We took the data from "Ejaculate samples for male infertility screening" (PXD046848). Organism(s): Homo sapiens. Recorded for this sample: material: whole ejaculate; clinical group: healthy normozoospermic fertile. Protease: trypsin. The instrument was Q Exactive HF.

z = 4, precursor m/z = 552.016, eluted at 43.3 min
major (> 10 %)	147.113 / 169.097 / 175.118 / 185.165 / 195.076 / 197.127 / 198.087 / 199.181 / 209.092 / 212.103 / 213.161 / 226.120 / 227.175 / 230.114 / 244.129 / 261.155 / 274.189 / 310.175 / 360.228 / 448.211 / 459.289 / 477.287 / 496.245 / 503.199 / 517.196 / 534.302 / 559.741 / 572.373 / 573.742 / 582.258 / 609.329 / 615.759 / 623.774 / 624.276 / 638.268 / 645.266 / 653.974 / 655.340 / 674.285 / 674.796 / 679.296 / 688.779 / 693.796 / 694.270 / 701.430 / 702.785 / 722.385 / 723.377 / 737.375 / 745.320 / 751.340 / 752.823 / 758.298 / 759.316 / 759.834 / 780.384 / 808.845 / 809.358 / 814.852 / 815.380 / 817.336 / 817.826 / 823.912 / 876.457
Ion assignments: y(1) = 147.113, b(2)-H2O = 212.103, b(2) = 230.114, y(2)-NH3 = 244.129, y(2) = 261.155, y(3) = 360.228, y(4) = 459.289, y(5) = 572.373, y(11)²⁺ = 655.340, y(6) = 701.430, y(13)²⁺ = 780.384, y(14)-NH3²⁺ = 815.380, y(14)²⁺ = 823.912
Proposed peptide: TQGGSQSSYVLQTEELVVNK with a potassium ion in place of a proton (+37.956 Da); the site is not settled (strong)
Protein: Semenogelin-2 (SEMG2, Q02383) | Protein positions: 186-205 | Species: Homo sapiens